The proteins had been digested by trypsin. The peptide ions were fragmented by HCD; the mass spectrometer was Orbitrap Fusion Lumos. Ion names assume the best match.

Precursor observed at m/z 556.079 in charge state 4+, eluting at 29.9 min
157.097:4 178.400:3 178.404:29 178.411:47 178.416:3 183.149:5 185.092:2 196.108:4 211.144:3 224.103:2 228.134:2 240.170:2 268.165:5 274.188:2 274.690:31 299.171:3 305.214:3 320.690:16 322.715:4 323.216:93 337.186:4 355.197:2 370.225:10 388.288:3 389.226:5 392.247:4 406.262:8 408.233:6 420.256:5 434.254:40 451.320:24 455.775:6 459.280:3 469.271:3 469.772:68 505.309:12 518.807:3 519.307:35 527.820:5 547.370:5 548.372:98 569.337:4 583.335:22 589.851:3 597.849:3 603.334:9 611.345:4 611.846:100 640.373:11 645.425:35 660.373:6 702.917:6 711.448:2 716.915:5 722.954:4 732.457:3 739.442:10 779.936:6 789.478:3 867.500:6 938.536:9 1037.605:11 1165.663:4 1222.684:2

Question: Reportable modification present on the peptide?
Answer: Yes. On the peptide: a TMTpro tag on the N-terminus and a TMTpro tag on K16.

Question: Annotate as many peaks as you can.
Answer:
b9(2+)	611.846
y2	548.372
y3(2+)	323.216
b6(2+)	469.772
b5(2+)	434.254
b7(2+)	519.307
y3	645.425
y2(2+)	274.690
y1	451.320
b8(2+)	583.335
b3(2+)	320.690
b7	1037.605
b3	640.373
b4(2+)	370.225
b4	739.442
b9-17(2+)	603.334
b6	938.536
b1	406.262
b5	867.500
b13-18(2+)	779.936
b10(2+)	660.373
internal PL-28	183.149
b11(2+)	716.915
internal GPL	268.165
b8	1165.663
internal SP-28	157.097
internal VQA	299.171
y5	789.478
tag ion	305.214
y4	732.457
internal PL	211.144
a4	711.448
internal PLGS	355.197
b9	1222.684
internal VQ	228.134
internal SP	185.092

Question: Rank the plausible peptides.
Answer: (+304.21)-TPHVQAVQGPLGSPPK(+304.21), confident, 99%

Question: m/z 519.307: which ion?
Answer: The peak at m/z 519.307 is assigned to b7(2+), which represents the first 7 residues (TPHVQAV), charge 2+.